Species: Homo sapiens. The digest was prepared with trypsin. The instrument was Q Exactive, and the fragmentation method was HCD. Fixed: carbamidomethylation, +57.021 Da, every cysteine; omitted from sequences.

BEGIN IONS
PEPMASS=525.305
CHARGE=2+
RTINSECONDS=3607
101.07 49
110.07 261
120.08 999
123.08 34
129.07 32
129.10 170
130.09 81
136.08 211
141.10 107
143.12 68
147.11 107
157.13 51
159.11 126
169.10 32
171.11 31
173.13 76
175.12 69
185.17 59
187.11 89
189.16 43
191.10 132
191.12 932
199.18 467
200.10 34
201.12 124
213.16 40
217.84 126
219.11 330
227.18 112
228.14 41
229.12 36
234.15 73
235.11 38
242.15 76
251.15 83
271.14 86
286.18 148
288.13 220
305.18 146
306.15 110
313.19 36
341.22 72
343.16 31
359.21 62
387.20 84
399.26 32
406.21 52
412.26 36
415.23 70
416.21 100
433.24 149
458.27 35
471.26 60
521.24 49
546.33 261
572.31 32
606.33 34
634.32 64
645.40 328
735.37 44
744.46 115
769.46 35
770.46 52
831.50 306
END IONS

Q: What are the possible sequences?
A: AFSVVIQASK
Certainty: 99%
Other candidates: none

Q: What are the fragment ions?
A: immonium Q 101.07 | immonium F 120.08 | y1-H2O 129.10 | y1-NH3 130.09 | y1 147.11 | internal SV-CO 159.11 | internal SV-H2O 169.10 | internal VI-CO 185.17 | internal SV 187.11 | a2 191.12 | internal QA 200.10 | internal VI 213.16 | b2 219.11 | y2 234.15 | internal FS 235.11 | internal IQ 242.15 | internal SVV 286.18 | b3-H2O 288.13 | y3 305.18 | b3 306.15 | internal IQA 313.19 | internal VIQ 341.22 | b4-H2O 387.20 | internal SVVI 399.26 | internal VIQA 412.26 | y4-H2O 415.23 | y4-NH3 416.21 | y4 433.24 | y5 546.33 | y6 645.40 | y7 744.46 | y8 831.50

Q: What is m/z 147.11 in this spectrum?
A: The ion y1 gives the peak at m/z 147.11; it corresponds to the last residue (K), charge 1+.